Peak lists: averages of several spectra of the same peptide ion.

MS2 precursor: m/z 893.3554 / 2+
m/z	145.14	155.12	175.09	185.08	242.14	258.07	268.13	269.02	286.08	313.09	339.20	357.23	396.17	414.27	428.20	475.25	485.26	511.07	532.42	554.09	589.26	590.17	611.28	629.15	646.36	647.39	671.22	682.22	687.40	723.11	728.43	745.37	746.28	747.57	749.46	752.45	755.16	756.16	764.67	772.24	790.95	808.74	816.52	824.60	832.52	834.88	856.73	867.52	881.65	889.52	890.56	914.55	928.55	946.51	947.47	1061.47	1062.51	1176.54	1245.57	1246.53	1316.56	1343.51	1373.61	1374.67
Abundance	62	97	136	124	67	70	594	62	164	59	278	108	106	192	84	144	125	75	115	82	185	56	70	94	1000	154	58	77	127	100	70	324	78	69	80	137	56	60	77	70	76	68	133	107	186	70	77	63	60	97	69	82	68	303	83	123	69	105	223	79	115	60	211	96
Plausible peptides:
1. AATAGAS[+79.9663]DDGGSVGGGGGGER - 95%
Mods: phosphorylation on S7 | Calculated monoisotopic mass: 1784.6963 Da | Cleavages seen: 12 of 20 | Order taken from the database: A1-A6, G17-E20
Peak annotations:
m/z 646.36: y8+
m/z 745.37: y9+
m/z 946.51: y12+
m/z 1245.57: y15-H3PO4+
m/z 1373.61: y17-H3PO4+
m/z 832.52: y10+
m/z 589.26: y7+
m/z 286.08: y2-H2O+
m/z 647.39: y8+ iso1
m/z 475.25: y5+
m/z 175.09: y1+
m/z 687.40: y17-H3PO4++
m/z 1061.47: y13+
m/z 1316.56: y16-H3PO4+
m/z 532.42: y6+
m/z 1176.54: y14+
m/z 723.11: y18-H3PO4++
m/z 889.52: y11+
m/z 1374.67: y17-H3PO4+ iso1
m/z 947.47: y12+ iso1
m/z 1246.53: y15-H3PO4+ iso1
m/z 746.28: y9+ iso1
m/z 728.43: y9-NH3+
m/z 1062.51: y13+ iso1
m/z 890.56: y11+ iso1
m/z 928.55: y12-H2O+
m/z 1343.51: y15+
m/z 590.17: y7+ iso1

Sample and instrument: Origin (species): Zea mays. Fragmentation was done with HCD. Expect fragment mass errors of up to 0.5 m/z.